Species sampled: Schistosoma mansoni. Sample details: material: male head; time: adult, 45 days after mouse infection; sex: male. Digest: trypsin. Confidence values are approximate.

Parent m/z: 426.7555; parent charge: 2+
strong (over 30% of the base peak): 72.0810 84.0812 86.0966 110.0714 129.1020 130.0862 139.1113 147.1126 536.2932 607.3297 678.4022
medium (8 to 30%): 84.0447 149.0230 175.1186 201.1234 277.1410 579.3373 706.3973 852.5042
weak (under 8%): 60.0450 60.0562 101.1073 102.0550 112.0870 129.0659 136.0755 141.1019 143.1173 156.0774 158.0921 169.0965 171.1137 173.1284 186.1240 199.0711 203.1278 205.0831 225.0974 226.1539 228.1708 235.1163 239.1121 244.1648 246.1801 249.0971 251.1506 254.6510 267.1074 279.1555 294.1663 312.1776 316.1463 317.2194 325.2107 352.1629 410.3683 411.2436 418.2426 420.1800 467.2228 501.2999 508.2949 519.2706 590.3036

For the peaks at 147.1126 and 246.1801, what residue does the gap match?
They sit 99.0675 apart, and that matches valine (V) (residue mass 99.0684).

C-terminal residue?
K = lysine.

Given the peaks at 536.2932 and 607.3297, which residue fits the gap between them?
Measured gap 71.0365 versus residue mass 71.0371: a match to alanine (A).

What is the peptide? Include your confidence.
HRLEAVK
Estimated confidence: 90%
Other candidates: n/a

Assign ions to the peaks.
147.1126 y1; 246.1801 y2; 317.2194 y3; 294.1663 b2; 536.2932 b4; 607.3297 b5; 706.3973 b6; 129.1020 y1-H2O; 130.0862 y1-NH3; 228.1708 y2-H2O; 277.1410 b2-NH3; 519.2706 b4-NH3; 590.3036 b5-NH3; 508.2949 a4; 579.3373 a5; 678.4022 a6; 418.2426 p-NH3 2+; 852.5042 p; 143.1173 int(AV-CO); 171.1137 int(AV); 72.0810 imm V; 84.0447 imm E-H2O; 84.0812 imm K-NH3; 86.0966 imm L/I; 101.1073 imm K; 102.0550 imm E; 110.0714 imm H; 112.0870 imm R-NH3

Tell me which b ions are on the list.
b2, b4, b5 and b6.

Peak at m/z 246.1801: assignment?
m/z: 246.1801 | Ion: y2 | Description: the last 2 residues (VK), charge 1+